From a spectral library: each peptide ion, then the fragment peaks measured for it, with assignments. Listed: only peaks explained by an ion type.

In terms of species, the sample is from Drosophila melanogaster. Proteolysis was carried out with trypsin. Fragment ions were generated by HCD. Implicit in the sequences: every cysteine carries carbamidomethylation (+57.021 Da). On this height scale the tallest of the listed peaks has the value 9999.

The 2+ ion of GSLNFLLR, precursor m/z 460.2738
* 117.067: 677 [a2]
* 120.082: 1844 [imm F]
* 127.051: 420 [b2-H2O]
* 145.061: 678 [b2]
* 158.093: 421 [y1-NH3]
* 173.129: 1703 [internal SL-CO]
* 175.120: 3142 [y1]
* 183.114: 440 [internal SL-H2O]
* 200.140: 240 [internal LN-CO]
* 201.124: 848 [internal SL]
* 228.136: 1446 [internal LN]
* 234.124: 393 [internal NF-CO]
* 240.136: 1404 [b3-H2O]
* 258.146: 320 [b3]
* 262.120: 409 [internal NF]
* 271.177: 407 [y2-NH3]
* 288.204: 2529 [y2]
* 354.178: 229 [b4-H2O]
* 375.204: 695 [internal LNF]
* 384.264: 332 [y3-NH3]
* 401.289: 3112 [y3]
* 531.331: 240 [y4-NH3]
* 548.358: 5888 [y4]
* 645.375: 2064 [y5-NH3]
* 662.401: 9999 [y5]
* 758.461: 551 [y6-NH3]
* 775.486: 2405 [y6]
ID confidence: 0.99

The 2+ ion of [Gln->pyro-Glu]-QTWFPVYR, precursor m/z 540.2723
* 120.082: 5717 [imm F]
* 136.077: 1238 [imm Y]
* 158.094: 425 [y1-NH3]
* 159.093: 4848 [imm W]
* 175.120: 1305 [y1]
* 197.130: 575 [internal PV]
* 338.184: 541 [y2]
* 381.158: 933 [b3-H2O]
* 399.168: 1060 [b3]
* 534.306: 9999 [y4]
* 681.376: 1163 [y5]
ID confidence: 0.95

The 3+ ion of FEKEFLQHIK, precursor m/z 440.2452
* 101.072: 210 [imm Q]
* 102.056: 253 [imm E]
* 110.072: 1352 [imm H]
* 120.082: 9999 [imm F]
* 129.103: 3073 [y1-H2O]
* 130.087: 848 [y1-NH3]
* 147.113: 1224 [y1]
* 223.156: 522 [internal HI-CO]
* 240.135: 1067 [internal EK-H2O]
* 249.124: 1875 [a2]
* 251.151: 778 [internal HI]
* 258.146: 260 [internal EK]
* 260.198: 884 [y2]
* 266.126: 332 [internal QH]
* 277.119: 666 [b2]
* 369.177: 229 [internal EKE-H2O]
* 379.210: 652 [internal LQH]
* 387.187: 145 [internal EKE]
* 397.258: 1097 [y3]
* 405.214: 332 [b3]
* 506.264: 155 [a4]
* 507.305: 707 [y4-H2O]
* 508.289: 1173 [y4-NH3]
* 513.297: 188 [y8-NH3++]
* 516.246: 405 [b4-H2O]
* 518.302: 137 [internal KEFL]
* 521.807: 398 [y8++]
* 525.316: 956 [y4]
* 534.258: 554 [b4]
* 577.325: 249 [y9-H2O++]
* 586.332: 185 [y9++]
* 638.401: 787 [y5]
* 653.333: 151 [a5]
* 663.319: 142 [b5-H2O]
* 681.328: 693 [b5]
* 785.470: 845 [y6]
* 794.415: 166 [b6]
* 896.510: 326 [y7-H2O]
* 914.515: 986 [y7]
* 922.475: 156 [b7]
ID confidence: 0.99

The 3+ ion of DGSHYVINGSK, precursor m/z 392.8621
* 110.072: 3135 [imm H]
* 129.103: 9999 [y1-H2O]
* 130.087: 2934 [y1-NH3]
* 136.076: 3944 [imm Y]
* 145.062: 1158 [a2]
* 147.114: 4162 [y1]
* 234.146: 1658 [y2]
* 282.121: 673 [internal GSH]
* 291.167: 3615 [y3]
* 379.139: 1021 [b4-H2O]
* 388.185: 2864 [y4-NH3]
* 397.148: 1458 [b4]
* 405.211: 5850 [y4]
* 445.185: 638 [internal GSHY]
* 501.270: 692 [y5-NH3]
* 518.296: 2442 [y5]
* 532.218: 975 [a5]
* 542.202: 1038 [b5-H2O]
* 560.213: 2737 [b5]
* 617.367: 1065 [y6]
* 631.287: 631 [a6]
* 641.272: 874 [b6-H2O]
* 659.282: 2713 [b6]
* 780.429: 1567 [y7]
ID confidence: 0.99